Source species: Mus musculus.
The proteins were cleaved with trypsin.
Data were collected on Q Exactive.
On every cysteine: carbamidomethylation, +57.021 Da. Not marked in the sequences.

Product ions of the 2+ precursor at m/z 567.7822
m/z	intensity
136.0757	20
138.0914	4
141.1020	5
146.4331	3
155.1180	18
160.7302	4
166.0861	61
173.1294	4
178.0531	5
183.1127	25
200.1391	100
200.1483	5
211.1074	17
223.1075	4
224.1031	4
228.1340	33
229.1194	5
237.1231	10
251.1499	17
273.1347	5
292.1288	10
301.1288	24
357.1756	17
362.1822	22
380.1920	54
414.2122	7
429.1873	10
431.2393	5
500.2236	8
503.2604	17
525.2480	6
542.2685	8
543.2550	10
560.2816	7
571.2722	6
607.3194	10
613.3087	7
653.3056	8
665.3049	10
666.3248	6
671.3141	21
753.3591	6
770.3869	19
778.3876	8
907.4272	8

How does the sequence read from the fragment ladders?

The precursor m/z of 567.7822 at charge 2+ translates to a neutral mass of 1133.550 Da.

The y series goes from the C-terminus, and its starting value is water plus a proton (19.018):
y1 166.0861: +147.0683 = F
y2 237.1231: +71.0370 = A
y? 665.3049: +428.1818 = a gap of unknown composition
y? 778.3876: +113.0827 = L/I
y? 907.4272: +129.0396 = E
Going from the last y ion to the whole peptide (MH+): 227.13 = a gap that could be A + R, or L/I + N, or Q + V

b series, N-terminal end first, starting from the mass of a proton (1.007):
b2 228.1340: +227.1267 = a gap that could be A + R, or L/I + N, or Q + V
b3 357.1756: +129.0416 = E
b5 607.3194: +250.1438 = a gap that could be H + L/I
b6 770.3869: +163.0675 = Y
Gap from the last b ion to MH+ - H2O: 346.16 = a gap of unknown composition

Across the two ladders, b 607.3194 to the complement of y 665.3049: 137.06 = H
Across the two ladders, b 770.3869 to the complement of y 237.1231: 128.05 = Q

Together the steps give (227.1267 Da)ELHYQAF, with each open stretch written as its mass. Each L may be isoleucine.

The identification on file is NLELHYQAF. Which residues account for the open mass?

- NL: calculated 227.127, observed 227.1267
Whole peptide: calculated 1133.551 Da, measured 1133.550.

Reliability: 0.99
Fragment annotation:
* 166.0861 = y1
* 237.1231 = y2
* 665.3049 = y5
* 778.3876 = y6
* 907.4272 = y7
* 228.1340 = b2
* 357.1756 = b3
* 607.3194 = b5
* 770.3869 = b6
* 211.1074 = b2-NH3
* 753.3591 = b6-NH3
* 200.1391 = a2
* 251.1499 = int. LH
* 273.1347 = int. HY-CO
* 292.1288 = int. YQ
* 301.1288 = int. HY
* 362.1822 = int. ELH-H2O
* 380.1920 = int. ELH
* 414.2122 = int. LHY
* 429.1873 = int. HYQ
* 500.2236 = int. HYQA
* 542.2685 = int. LHYQ
* 543.2550 = int. ELHY
* 136.0757 = imm(Y)